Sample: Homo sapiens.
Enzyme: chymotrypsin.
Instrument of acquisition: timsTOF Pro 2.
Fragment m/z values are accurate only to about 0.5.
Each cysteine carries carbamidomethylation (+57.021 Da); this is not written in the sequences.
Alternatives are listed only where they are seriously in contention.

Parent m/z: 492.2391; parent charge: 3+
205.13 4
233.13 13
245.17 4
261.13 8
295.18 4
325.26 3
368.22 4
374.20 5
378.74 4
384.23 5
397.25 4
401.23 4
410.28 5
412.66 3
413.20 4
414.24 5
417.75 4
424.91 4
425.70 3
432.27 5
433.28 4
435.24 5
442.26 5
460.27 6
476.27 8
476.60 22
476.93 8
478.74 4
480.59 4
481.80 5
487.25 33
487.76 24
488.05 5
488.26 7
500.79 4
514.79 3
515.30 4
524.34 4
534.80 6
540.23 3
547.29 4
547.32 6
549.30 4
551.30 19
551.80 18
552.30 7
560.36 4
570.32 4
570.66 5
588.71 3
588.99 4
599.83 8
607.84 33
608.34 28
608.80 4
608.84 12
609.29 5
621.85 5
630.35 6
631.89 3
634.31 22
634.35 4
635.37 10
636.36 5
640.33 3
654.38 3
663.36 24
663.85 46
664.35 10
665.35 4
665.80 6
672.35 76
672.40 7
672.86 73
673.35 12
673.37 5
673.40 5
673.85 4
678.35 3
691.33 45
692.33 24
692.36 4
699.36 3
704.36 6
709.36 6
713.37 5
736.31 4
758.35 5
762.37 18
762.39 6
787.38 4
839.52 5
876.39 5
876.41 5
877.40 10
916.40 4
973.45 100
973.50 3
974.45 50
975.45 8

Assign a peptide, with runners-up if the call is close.
MELKPNAGSDRAW
Estimated confidence: near certain

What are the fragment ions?
205.13 (y1) | 432.27 (y3) | 547.32 (y4) | 634.31 (y5) | 691.33 (y6) | 762.37 (y7) | 876.41 (y8) | 973.45 (y9) | 487.25 (y9++) | 551.30 (y10++) | 607.84 (y11++) | 672.35 (y12++) | 261.13 (b2) | 374.20 (b3) | 713.37 (b6) | 663.36 (y12-H2O++) | 233.13 (a2) | 692.33 (y6 M+1)

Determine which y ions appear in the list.
y1, y3, y4, y5, y6, y7, y8, y9, y10, y11 and y12.

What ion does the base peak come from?
m/z 973.45 is identified as y9, representing the last 9 residues (PNAGSDRAW), charge 1+.

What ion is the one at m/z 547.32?
The peak at m/z 547.32 is the ion y4, which here means the last 4 residues (DRAW), charge 1+.